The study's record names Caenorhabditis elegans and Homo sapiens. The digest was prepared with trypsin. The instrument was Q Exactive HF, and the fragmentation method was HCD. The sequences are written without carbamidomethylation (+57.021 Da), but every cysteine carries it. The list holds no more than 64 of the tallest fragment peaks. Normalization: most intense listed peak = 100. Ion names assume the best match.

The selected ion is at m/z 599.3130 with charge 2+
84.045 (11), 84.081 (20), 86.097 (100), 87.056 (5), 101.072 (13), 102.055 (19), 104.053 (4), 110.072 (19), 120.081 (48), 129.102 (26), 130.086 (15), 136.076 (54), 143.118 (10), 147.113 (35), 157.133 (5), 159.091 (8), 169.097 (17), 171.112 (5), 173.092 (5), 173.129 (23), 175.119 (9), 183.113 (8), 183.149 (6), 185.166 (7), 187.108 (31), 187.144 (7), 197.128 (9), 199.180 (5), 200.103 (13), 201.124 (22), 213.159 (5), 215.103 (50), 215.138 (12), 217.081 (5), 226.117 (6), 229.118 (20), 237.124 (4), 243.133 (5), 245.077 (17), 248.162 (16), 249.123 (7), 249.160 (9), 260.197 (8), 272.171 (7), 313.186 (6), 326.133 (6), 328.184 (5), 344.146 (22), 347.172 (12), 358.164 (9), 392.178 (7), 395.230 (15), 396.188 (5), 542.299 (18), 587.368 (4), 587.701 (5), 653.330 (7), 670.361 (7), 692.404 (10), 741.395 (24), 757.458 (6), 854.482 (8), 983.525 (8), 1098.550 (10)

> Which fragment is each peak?
147.113 y1, 248.162 y2, 395.230 y3, 542.299 y4, 670.361 y5, 741.395 y6, 854.482 y7, 983.525 y8, 1098.550 y9, 215.103 b2, 344.146 b3, 129.102 y1-H2O, 130.086 y1-NH3, 653.330 y5-NH3, 326.133 b3-H2O, 187.108 a2, 200.103 internal-AQ, 215.138 internal-EL-CO, 217.081 internal-DE-CO, 243.133 internal-EL, 245.077 internal-DE, 249.123 internal-FT, 313.186 internal-LAQ, 347.172 internal-AQF, 358.164 internal-DEL, 84.045 E-H2O immonium, 84.081 K-NH3 immonium, 86.097 L/I immonium, 101.072 Q immonium, 102.055 E immonium, 120.081 F immonium

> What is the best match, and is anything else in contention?
VDELAQFFTK, confident, 99%